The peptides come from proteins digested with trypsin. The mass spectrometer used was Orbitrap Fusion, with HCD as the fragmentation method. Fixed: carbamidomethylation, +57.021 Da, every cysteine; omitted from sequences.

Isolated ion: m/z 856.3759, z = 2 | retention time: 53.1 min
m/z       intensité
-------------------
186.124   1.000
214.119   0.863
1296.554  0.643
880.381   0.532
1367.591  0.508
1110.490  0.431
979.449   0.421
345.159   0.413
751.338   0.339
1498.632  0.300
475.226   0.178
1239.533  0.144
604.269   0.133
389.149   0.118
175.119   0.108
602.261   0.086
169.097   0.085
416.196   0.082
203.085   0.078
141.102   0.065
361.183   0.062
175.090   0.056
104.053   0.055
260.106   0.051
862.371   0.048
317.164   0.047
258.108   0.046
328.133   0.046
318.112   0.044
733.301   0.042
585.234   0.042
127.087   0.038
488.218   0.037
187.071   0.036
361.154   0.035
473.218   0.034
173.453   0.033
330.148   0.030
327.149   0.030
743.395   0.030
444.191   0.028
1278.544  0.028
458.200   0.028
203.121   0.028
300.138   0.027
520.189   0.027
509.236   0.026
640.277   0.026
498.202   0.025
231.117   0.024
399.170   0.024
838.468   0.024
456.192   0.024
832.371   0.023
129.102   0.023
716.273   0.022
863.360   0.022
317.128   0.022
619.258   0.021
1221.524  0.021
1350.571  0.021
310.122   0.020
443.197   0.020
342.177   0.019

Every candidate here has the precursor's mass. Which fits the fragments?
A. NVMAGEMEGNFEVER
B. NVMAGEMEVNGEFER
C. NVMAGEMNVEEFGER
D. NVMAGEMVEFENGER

Option: D; peptide: NVMAGEMVEFENGER.

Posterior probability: 99%
Labelled peaks:
m/z 104.053: M immonium
m/z 175.090: MA-CO internal
m/z 175.119: y1+
m/z 186.124: a2+
m/z 187.071: GE internal
m/z 203.085: MA internal
m/z 203.121: VM-CO internal
m/z 214.119: b2+
m/z 231.117: VM internal
m/z 258.108: AGE internal
m/z 260.106: MAG internal
m/z 317.164: a3+
m/z 318.112: GEM internal
m/z 327.149: b3-H2O+
m/z 328.133: b3-NH3+
m/z 345.159: b3+
m/z 361.183: y3+
m/z 389.149: MAGE internal
m/z 399.170: b4-NH3+
m/z 416.196: b4+
m/z 456.192: b5-NH3+
m/z 458.200: y4-NH3+
m/z 473.218: b5+
m/z 475.226: y4+
m/z 585.234: b6-NH3+
m/z 602.261: b6+
m/z 604.269: y5+
m/z 716.273: b7-NH3+
m/z 733.301: b7+
m/z 751.338: y6+
m/z 832.371: b8+
m/z 862.371: y7-H2O+
m/z 863.360: y7-NH3+
m/z 880.381: y7+
m/z 979.449: y8+
m/z 1110.490: y9+
m/z 1221.524: y10-H2O+
m/z 1239.533: y10+
m/z 1278.544: y11-H2O+
m/z 1296.554: y11+
m/z 1350.571: y12-NH3+
m/z 1367.591: y12+
m/z 1498.632: y13+